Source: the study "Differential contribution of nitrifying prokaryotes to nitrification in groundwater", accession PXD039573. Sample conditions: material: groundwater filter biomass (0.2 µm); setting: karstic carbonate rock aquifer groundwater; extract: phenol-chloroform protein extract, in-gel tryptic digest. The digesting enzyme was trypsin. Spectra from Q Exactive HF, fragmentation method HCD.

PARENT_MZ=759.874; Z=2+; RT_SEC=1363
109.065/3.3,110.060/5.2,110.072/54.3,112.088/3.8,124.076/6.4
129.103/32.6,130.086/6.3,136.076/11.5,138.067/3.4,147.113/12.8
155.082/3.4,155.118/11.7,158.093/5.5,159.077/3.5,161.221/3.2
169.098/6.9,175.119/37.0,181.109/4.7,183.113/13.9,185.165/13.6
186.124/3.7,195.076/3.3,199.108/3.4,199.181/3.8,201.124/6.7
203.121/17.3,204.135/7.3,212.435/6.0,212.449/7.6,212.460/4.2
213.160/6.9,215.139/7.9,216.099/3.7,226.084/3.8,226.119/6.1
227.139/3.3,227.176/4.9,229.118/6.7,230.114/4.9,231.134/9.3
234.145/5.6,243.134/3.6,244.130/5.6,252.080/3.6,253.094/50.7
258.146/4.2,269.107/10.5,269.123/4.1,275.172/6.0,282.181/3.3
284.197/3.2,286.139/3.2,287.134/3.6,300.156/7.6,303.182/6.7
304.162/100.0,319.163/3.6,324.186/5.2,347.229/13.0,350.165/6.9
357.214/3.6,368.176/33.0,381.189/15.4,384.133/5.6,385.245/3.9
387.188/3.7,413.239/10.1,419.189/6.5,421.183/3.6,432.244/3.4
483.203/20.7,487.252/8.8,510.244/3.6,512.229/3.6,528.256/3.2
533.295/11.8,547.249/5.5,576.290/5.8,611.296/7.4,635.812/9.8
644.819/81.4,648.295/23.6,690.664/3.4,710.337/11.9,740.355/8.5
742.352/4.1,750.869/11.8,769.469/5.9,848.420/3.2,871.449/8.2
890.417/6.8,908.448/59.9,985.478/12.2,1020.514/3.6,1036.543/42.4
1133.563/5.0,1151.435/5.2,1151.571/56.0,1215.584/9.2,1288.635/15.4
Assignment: VMHDKFLTQDER
Probability: 0.99
Modified residues: none; Explained intensity: 65%; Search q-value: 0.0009; Precursor neutral mass: 1517.733 Da; Order not fixed by the main ion series: F6-L7
Fragment ions:
| m/z | ion |
|---|---|
| 304.162 | y(2) |
| 644.819 | y(10)²⁺ |
| 908.448 | y(7) |
| 1151.571 | y(9) |
| 110.072 | Imm-H |
| 253.094 | int HD |
| 1036.543 | y(8) |
| 175.119 | y(1) |
| 368.176 | b(3) |
| 648.295 | y(5) |
| 483.203 | b(4) |
| 203.121 | a(2) |
| 381.189 | int HDK |
| 1288.635 | y(10) |
| 710.337 | y(11)²⁺ |
| 750.869 | precursor-H2O²⁺ |
| 269.107 | int MH |
| 635.812 | y(10)-H2O²⁺ |
| 1215.584 | b(10) |
| 740.355 | b(6)-H2O |
| 871.449 | b(7) |
| 215.139 | int LT |
| 611.296 | b(5) |
| 350.165 | b(3)-H2O |
| 419.189 | y(3) |
| 576.290 | y(9)²⁺ |
| 384.133 | int MHD |
| 244.130 | int DK |
| 158.093 | y(1)-NH3 |
| 547.249 | y(4) |
| 1133.563 | y(9)-H2O |
| 230.114 | int TQ |
| 112.088 | Imm-R-NH3 |
| 512.229 | int MHDK |
| 287.134 | y(2)-NH3 |
| 528.256 | int HDKF |